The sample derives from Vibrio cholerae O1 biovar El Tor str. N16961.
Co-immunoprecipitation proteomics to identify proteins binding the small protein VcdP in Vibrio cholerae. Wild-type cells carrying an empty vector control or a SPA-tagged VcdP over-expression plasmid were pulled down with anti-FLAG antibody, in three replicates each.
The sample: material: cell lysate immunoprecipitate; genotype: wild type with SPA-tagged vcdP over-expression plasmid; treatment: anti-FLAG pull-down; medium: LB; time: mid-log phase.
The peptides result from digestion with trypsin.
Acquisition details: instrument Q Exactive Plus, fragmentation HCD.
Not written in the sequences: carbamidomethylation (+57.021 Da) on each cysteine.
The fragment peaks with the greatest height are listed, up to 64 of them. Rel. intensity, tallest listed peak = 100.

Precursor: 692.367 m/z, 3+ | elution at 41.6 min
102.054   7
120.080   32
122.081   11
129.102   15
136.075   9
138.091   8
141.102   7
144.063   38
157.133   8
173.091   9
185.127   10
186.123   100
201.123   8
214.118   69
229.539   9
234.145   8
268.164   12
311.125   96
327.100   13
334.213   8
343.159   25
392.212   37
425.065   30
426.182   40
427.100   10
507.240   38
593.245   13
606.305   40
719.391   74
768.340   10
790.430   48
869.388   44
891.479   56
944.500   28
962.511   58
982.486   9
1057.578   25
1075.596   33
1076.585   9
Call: NVEEGGSLTIIATALVDTGSK
Match confidence: very high, 99%
Modifications: none; Theoretical neutral mass: 2074.0794 Da; Matched intensity: 69%; Cleavages seen: 11 of 20; Observed mass: 2074.079 Da
Marked peaks: 234.145 -> y2+ | 392.212 -> y4+ | 507.240 -> y5+ | 606.305 -> y6+ | 719.391 -> y7+ | 790.430 -> y8+ | 891.479 -> y9+ | 962.511 -> y10+ | 1075.596 -> y11+ | 214.118 -> b2+ | 343.159 -> b3+ | 129.102 -> y1-H2O+ | 944.500 -> y10-H2O+ | 1057.578 -> y11-H2O+ | 768.340 -> b8-H2O+ | 869.388 -> b9-H2O+ | 982.486 -> b10-H2O+ | 186.123 -> a2+ | 157.133 -> int. IA-CO | 173.091 -> int. AT | 185.127 -> int. IA | 201.123 -> int. SL | 102.054 -> immonium E